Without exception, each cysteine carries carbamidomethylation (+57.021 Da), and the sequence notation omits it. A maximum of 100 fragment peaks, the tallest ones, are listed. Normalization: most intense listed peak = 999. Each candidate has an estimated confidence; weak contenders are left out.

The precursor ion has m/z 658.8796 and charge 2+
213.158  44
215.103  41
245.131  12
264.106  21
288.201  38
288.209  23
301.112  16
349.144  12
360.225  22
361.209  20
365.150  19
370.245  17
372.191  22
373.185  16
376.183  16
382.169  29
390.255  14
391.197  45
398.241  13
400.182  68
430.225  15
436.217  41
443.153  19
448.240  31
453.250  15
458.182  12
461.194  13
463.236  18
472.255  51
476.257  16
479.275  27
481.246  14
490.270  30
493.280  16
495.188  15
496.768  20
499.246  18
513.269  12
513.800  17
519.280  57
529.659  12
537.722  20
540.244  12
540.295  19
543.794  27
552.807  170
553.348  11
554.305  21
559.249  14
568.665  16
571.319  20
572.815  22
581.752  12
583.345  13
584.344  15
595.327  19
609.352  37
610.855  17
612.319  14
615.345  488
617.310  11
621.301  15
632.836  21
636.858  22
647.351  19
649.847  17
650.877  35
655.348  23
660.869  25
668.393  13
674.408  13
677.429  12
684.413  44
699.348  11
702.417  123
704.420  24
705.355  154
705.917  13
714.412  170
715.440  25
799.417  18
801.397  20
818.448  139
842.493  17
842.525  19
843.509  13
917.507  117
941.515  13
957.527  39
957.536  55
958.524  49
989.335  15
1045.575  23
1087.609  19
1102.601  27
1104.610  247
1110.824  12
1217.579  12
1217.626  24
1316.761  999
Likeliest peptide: VIFDKVPETLR
How sure: 0.99
Modifications: none
Monoisotopic mass: 1315.7500 Da
Error: -4.1 ppm
Explained intensity: 55%
Backbone bonds with an ion: 7 of 10
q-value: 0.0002
Taxon: Caulobacter vibrioides
Order taken from the database: P7-T9, L10-R11
Peak annotations:
213.158 → b2
288.201 → y2
360.225 → b3
391.197 → FDK internal
479.275 → y8^2+
543.794 → y9-H2O^2+
552.807 → y9^2+
609.352 → y10^2+
615.345 → y5
684.413 → b6-H2O
702.417 → b6
714.412 → y6
842.525 → y7
957.536 → y8
1104.610 → y9
1316.761 → p

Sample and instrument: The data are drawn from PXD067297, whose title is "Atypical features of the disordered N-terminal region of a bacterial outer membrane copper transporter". The sample analysed here came from Caulobacter vibrioides NA1000. Protease used: trypsin. The spectra were recorded on timsTOF Pro.